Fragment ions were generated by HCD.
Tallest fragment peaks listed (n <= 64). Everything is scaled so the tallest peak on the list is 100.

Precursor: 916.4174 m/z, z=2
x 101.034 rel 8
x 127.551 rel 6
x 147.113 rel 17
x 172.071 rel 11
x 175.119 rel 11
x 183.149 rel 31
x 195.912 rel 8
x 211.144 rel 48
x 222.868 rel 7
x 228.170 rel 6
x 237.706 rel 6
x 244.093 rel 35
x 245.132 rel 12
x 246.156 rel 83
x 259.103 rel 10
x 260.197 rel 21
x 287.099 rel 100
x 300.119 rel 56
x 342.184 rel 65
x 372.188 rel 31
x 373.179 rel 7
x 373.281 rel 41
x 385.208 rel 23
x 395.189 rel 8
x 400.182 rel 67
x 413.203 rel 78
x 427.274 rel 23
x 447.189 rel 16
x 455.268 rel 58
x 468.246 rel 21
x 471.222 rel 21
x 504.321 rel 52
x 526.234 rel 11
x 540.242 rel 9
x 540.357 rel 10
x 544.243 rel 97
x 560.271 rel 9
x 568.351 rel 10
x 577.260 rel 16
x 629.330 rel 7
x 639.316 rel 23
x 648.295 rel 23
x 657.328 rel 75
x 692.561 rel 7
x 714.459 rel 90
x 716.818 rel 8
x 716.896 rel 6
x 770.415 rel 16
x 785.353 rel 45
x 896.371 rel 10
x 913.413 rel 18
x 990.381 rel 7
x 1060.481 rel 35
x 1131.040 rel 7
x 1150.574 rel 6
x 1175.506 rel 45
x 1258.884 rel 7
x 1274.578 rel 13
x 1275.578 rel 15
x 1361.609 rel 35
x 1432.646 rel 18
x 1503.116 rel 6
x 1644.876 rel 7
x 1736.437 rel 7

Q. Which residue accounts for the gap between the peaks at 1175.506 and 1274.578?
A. The distance between the peaks is 99.072, which fits the residue mass of valine (V), 99.068.

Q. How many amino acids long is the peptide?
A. Peptide length = 17 residues.

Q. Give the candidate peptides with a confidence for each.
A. (carb)-GADLASVDFQHASEDAR
Posterior probability: 0.99

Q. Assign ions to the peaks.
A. {"b3+": 287.099, "y2+": 246.156, "b4+": 400.182, "y7+": 785.353, "y10+": 1175.506, "y12+": 1361.609, "y9+": 1060.481, "a4+": 372.188, "b7-H2O+": 639.316, "y6+": 648.295, "b5+": 471.222, "y13+": 1432.646, "y8+": 913.413, "y5+": 577.260, "y11+ isotope": 1275.578, "y11+": 1274.578, "b2+": 172.071, "y1+": 175.119, "a3+": 259.103, "b6-H2O+": 540.242, "b1+": 101.034}

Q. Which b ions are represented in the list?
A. b1, b2, b3, b4 and b5.

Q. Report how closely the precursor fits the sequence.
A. That is an error of +3.8 ppm, since the calculated m/z is 916.4139.

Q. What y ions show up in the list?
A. y1, y2, y5, y6, y7, y8, y9, y10, y11, y12 and y13.

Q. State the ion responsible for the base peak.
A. The signal at m/z 287.099 corresponds to b3+, namely the first 3 residues (GAD), charge 1+.